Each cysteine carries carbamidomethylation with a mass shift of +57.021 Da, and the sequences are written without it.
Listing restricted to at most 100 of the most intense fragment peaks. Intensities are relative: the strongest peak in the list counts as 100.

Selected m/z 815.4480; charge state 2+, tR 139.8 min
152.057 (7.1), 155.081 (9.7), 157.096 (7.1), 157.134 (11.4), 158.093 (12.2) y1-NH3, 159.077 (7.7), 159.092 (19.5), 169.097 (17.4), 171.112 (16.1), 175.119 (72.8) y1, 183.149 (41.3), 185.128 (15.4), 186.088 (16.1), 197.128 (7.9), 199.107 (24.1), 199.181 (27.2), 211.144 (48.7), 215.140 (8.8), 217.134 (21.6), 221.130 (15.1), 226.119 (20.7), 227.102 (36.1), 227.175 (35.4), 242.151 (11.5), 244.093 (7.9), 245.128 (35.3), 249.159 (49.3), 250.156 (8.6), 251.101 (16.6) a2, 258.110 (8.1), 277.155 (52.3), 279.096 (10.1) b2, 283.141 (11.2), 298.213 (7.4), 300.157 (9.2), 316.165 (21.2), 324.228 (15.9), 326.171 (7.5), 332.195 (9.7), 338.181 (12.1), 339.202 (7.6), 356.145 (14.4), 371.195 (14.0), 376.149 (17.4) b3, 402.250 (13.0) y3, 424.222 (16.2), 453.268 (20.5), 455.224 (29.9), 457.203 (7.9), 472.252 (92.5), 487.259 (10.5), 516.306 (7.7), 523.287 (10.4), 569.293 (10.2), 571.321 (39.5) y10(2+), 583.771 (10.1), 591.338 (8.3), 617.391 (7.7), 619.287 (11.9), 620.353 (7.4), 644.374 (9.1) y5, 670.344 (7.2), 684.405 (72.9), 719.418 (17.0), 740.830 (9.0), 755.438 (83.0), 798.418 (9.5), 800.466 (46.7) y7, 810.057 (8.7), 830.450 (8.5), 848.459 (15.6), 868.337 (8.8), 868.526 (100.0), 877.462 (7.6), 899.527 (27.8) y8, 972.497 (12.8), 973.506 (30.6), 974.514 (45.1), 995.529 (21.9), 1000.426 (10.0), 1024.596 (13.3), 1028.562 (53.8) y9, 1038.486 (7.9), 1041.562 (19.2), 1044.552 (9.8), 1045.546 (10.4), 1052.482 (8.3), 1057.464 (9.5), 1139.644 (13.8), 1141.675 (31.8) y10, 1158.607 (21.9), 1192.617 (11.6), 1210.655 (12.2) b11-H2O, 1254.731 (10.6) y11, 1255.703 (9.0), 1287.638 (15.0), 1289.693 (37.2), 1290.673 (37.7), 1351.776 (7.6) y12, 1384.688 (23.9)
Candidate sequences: {"DYPLIEVGVLELNR": "very high"}
Modified residues: none
Elemental formula: C74H120N18O23
Theoretical neutral mass: 1628.8774 Da
Error: +2.5 ppm
Share of listed intensity explained: 18%
Bonds covered: 9 of 13
Precursor neutral mass: 1628.881 Da
Residues the ladder does not order: D1-Y2, G8-V9, L10-E11, L12-N13
Likely interfering peptide: IYFPEETTANAADGVLALVPAER [z=3] - b2 at 277.155, b3 at 424.222, y4 at 472.252, y6 at 684.405, y7 at 755.438, y8 at 868.526, y11 at 1139.644

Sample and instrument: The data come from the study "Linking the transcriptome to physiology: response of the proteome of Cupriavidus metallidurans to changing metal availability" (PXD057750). The sample analysed here came from Cupriavidus metallidurans CH34. Sample details: medium: Tris-buffered mineral salt medium with sodium gluconate. The proteins had been digested by trypsin. Instrument = Orbitrap Exploris 480; fragmentation = HCD.